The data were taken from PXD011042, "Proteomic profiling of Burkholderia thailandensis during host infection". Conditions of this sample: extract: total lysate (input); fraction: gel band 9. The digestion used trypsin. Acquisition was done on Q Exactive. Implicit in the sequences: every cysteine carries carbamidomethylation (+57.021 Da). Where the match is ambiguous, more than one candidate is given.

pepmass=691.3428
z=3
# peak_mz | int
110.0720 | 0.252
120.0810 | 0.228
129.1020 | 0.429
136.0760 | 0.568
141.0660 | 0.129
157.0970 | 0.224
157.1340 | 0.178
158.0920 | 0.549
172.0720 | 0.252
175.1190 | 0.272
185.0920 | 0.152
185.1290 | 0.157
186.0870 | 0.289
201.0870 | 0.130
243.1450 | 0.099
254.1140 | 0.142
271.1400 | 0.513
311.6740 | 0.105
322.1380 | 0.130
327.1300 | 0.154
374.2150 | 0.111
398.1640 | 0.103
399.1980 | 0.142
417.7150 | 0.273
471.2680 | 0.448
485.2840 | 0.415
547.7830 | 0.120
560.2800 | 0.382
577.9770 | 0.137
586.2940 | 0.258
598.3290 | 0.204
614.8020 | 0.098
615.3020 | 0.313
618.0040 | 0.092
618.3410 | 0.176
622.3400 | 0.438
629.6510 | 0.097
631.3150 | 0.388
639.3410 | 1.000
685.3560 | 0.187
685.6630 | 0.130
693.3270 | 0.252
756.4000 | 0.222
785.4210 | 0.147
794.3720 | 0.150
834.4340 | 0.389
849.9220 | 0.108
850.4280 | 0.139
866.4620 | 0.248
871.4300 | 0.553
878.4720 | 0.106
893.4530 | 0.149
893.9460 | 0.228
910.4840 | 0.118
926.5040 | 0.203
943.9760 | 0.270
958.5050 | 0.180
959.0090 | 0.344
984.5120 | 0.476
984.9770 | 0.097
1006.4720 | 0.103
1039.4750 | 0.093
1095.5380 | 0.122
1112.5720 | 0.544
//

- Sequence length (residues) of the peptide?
  The peptide has 19 residues.

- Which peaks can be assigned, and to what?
  158.09 a2, 622.34 y5, 485.28 y4, 186.09 b2, 417.72 y7^2+, 175.12 y1, 943.98 y17^2+, 110.07 imm H, 693.33 y12^2+, 794.37 b15^2+, 893.45 y16^2+, 850.43 y15^2+ isotope, 685.66 precursor-17^3+, 849.92 y15^2+, 311.67 y5^2+, 1006.47 y9, 243.15 y4^2+, 629.65 y17^3+

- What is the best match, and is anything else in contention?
  NATSSIIHIEGDPDHPVNR - very strong, 99%